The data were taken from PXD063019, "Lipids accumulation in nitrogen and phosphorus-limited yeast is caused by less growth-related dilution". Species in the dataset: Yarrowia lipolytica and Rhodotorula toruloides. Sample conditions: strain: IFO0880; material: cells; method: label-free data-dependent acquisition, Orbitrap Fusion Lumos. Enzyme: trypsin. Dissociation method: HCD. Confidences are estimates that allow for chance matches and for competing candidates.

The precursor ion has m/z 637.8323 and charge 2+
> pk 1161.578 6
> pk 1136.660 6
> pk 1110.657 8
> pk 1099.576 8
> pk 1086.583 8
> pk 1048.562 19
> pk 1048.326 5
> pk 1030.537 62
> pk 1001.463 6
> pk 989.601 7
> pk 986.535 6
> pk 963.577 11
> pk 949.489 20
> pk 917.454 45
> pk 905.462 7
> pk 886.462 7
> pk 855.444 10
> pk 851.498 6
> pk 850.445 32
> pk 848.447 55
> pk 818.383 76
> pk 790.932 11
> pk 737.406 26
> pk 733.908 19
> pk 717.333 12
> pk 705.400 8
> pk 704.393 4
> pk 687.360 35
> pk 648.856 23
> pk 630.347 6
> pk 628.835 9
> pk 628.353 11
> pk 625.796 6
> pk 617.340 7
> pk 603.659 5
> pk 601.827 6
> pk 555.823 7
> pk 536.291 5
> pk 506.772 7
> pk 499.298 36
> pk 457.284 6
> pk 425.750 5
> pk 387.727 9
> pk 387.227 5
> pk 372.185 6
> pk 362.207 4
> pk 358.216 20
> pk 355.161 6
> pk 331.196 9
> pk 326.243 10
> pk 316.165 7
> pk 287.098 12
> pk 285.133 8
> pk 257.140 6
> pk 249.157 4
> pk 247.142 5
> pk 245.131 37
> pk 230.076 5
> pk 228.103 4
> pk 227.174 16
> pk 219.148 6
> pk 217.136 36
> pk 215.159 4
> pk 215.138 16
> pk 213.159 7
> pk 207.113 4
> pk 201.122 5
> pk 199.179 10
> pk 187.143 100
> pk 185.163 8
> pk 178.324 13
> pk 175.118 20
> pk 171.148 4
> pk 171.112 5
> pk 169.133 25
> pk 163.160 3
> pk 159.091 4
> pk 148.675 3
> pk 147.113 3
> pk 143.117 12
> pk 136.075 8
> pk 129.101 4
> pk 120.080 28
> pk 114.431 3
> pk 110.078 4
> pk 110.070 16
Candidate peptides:
#1 LMLVTC(nem)LNSR 99%
Mods: N-ethylmaleimide on C6 | Elemental formula: C54H95N15O16S2 | Calculated monoisotopic mass: 1273.6523 Da | Share of listed intensity explained: 28% | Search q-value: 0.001 | Protein match: fumarate hydratase (FGENESH: predicted gene_5.217, A0A0K3CHZ0) | Location: 418-427 | Protein's organism: Rhodotorula toruloides | Observed mass: 1273.650 Da | Peptide ends: one end was not made by the enzyme
Peak identities:
y_1 175.118
a_2 217.136
b_2 245.131
b_3 358.216
b_4 457.284
y_8-H2O 2+ 506.772
precursor-H2O 2+ 628.835
y_5 717.333
y_6 818.383
y_7 917.454
y_8 1030.537
y_9 1161.578